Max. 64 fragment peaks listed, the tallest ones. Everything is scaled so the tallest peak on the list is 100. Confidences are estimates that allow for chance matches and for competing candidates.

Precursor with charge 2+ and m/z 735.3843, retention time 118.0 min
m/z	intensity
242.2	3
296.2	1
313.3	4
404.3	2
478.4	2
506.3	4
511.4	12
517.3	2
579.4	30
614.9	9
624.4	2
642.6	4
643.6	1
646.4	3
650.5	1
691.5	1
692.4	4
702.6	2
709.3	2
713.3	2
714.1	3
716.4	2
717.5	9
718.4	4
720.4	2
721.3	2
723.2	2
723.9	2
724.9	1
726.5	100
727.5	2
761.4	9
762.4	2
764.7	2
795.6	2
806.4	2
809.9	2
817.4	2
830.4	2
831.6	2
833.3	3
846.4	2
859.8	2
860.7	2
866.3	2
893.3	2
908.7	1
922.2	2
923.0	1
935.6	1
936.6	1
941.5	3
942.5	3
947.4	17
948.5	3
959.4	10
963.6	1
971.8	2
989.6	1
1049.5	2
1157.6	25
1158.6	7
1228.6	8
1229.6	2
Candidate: QLAPIWDELAE[Carbamidomethyl]K
Confidence: 70%
Other candidates: QLAPIWDELAEK[Carbamidomethyl] (5%)
These differ only in where the modification sits.
Peak labels for the leading candidate: {"242.2": "b2", "313.3": "b3", "404.3": "y3", "506.3": "b5-NH3", "517.3": "y4", "579.4": "y9²⁺", "614.9": "y10²⁺", "646.4": "y5", "692.4": "b6-NH3", "709.3": "b6", "726.5": "precursor-H2O²⁺", "761.4": "y6", "762.4": "y6 iso1", "947.4": "y7", "948.5": "y7 iso1", "1157.6": "y9", "1158.6": "y9 iso1", "1228.6": "y10", "1229.6": "y10 iso1"}

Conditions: The sample originates from Magallana gigas. The sample: material: gill mitochondria; extract: phosphoprotein-enriched mitochondrial proteins. Protease used: trypsin. Note that fragmentation was by CID. The fragment scans are low resolution (about ±0.5 m/z).